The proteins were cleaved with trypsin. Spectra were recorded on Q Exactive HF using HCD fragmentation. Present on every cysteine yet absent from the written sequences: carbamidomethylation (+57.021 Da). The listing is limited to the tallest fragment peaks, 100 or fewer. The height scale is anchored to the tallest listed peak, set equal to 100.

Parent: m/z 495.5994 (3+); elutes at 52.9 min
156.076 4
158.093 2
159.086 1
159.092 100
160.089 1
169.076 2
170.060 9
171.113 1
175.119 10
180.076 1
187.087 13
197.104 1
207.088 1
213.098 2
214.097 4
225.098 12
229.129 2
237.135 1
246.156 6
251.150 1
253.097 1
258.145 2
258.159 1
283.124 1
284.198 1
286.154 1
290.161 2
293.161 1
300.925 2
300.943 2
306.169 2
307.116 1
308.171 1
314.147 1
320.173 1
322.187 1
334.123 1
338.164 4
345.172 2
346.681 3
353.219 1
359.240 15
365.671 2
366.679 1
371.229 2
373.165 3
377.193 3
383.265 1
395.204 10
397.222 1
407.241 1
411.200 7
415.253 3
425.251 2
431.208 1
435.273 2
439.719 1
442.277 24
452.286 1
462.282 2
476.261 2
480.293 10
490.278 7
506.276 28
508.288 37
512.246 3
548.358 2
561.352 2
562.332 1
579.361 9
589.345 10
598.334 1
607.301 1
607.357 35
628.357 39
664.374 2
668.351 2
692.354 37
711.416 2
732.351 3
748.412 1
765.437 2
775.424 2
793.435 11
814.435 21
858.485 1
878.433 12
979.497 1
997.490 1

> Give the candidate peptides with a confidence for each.
HSIGLVWWM[Oxidation]LAR, 0.99

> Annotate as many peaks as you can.
158.093	y1-NH3
159.092	W immonium
171.113	internal IG
175.119	y1
197.104	a2
207.088	b2-H2O
225.098	b2
229.129	y2-NH3
246.156	y2
258.145	internal SIG
258.159	internal VW-CO
284.198	internal IGL
286.154	internal VW
320.173	b3-H2O
334.123	internal WM[Oxidation]
338.164	y5-NH3++
345.172	internal WW-CO
346.681	y5++
359.240	y3
371.229	internal SIGL
373.165	internal WW
377.193	b4-H2O
383.265	internal IGLV
395.204	b4
397.222	b7++
431.208	y6-NH3++
439.719	y6++
442.277	y4-CH4SO
480.293	a5
490.278	b5-H2O
506.276	y4
508.288	b5
579.361	a6
589.345	b6-H2O
607.357	b6
628.357	y5-CH4SO
692.354	y5
765.437	a7
775.424	b7-H2O
793.435	b7
814.435	y6-CH4SO
878.433	y6

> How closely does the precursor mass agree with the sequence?
Theoretical m/z 495.5992; mass error +0.4 ppm.

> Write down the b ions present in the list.
b2, b4, b5, b6 and b7.

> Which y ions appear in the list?
y1, y2, y3, y4, y5 and y6.